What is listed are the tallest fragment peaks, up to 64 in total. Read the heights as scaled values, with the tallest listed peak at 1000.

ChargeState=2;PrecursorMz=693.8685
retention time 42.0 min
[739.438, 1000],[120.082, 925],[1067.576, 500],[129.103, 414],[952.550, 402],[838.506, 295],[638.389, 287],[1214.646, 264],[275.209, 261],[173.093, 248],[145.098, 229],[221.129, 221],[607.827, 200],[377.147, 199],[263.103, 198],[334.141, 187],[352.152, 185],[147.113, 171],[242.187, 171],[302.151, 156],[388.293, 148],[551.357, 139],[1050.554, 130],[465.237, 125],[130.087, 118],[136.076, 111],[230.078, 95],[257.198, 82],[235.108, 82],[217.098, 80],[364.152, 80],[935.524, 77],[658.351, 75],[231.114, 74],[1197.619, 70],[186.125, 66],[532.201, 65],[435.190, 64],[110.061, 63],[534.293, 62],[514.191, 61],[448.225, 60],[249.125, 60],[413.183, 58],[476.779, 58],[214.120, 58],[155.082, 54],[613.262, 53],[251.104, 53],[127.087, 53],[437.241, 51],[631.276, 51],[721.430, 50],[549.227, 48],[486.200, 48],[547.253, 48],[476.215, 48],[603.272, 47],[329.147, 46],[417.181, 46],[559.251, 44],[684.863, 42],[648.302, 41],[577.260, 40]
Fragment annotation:
147.113 → y(1)
275.209 → y(2)
388.293 → y(3)
551.357 → y(4)
638.389 → y(5)
739.438 → y(6)
838.506 → y(7)
952.550 → y(8)
476.779 → y(8)(2+)
1067.576 → y(9)
534.293 → y(9)(2+)
1214.646 → y(10)
607.827 → y(10)(2+)
658.351 → y(11)(2+)
173.093 → b(2)
435.190 → b(4)
549.227 → b(5)
648.302 → b(6)
129.103 → y(1)-H2O
130.087 → y(1)-NH3
257.198 → y(2)-H2O
721.430 → y(6)-H2O
935.524 → y(8)-NH3
1050.554 → y(9)-NH3
1197.619 → y(10)-NH3
155.082 → b(2)-H2O
302.151 → b(3)-H2O
417.181 → b(4)-H2O
532.201 → b(5)-NH3
631.276 → b(6)-NH3
145.098 → a(2)
684.863 → precursor-H2O(2+)
186.125 → internal NV-CO
214.120 → internal NV
221.129 → internal TF-CO
230.078 → internal DN
231.114 → internal TF-H2O
235.108 → internal FD-CO
242.187 → internal LK
249.125 → internal TF
251.104 → internal SY
263.103 → internal FD
329.147 → internal DNV
334.141 → internal TSY-H2O
352.152 → internal TSY
364.152 → internal TFD
377.147 → internal FDN
465.237 → internal TSYL
476.215 → internal FDNV
120.082 → imm(F)
136.076 → imm(Y)
First choice: ATFDNVTSYLKK (0.99)
Modifications: none
Chemical formula: C63H99N15O20
Calculated monoisotopic mass: 1385.7191 Da
Precursor mass error: +2.4 ppm
Cleavages seen: 11 of 11
Protein match: tRNA (guanine-N(7)-)-methyltransferase non-catalytic subunit WDR4 (WDR4, P57081)
Residues: 363-374
Precursor neutral mass: 1385.722 Da
Residues whose order the peaks leave open: none

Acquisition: The sample is from Homo sapiens. The peptides result from digestion with trypsin. The peptide ions were fragmented by HCD.